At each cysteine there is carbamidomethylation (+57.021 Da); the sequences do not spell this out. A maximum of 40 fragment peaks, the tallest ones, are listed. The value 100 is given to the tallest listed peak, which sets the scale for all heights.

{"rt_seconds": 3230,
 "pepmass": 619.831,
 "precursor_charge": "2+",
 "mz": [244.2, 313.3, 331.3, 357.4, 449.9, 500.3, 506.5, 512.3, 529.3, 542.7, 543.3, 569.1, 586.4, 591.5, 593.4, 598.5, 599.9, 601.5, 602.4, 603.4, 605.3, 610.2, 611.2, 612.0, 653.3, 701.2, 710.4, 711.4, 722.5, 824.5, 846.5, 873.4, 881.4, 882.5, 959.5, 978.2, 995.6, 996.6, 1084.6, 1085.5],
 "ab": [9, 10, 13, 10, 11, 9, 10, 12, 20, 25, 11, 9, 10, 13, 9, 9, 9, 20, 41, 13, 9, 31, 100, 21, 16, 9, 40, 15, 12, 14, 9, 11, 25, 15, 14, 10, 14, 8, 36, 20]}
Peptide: GPPNYGPAQLPK (prob. 0.99)
Molecular formula: C57H87N15O16
Theoretical neutral mass: 1237.6455 Da
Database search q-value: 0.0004
Neutral mass: 1237.647 Da
Residues whose order the peaks leave open: P3-N4, P7-Q9, P11-K12
Ion assignments: 244.2 (y2) | 357.4 (y3) | 512.3 (b5-NH3) | 529.3 (b5) | 586.4 (b6) | 591.5 (y11++) | 611.2 (parent-H2O++) | 653.3 (y6) | 710.4 (y7) | 711.4 (y7 M+1) | 873.4 (y8) | 995.6 (b10) | 996.6 (b10 M+1) | 1084.6 (y10) | 1085.5 (y10 M+1)

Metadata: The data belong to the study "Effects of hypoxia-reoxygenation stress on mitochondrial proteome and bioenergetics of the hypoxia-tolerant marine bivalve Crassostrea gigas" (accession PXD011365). Source species: Magallana gigas. Experimental condition: material: gill mitochondria; extract: phosphoprotein-enriched mitochondrial proteins. The sample was digested using trypsin. Fragmentation was done with CID. Fragment m/z values are accurate only to about 0.5.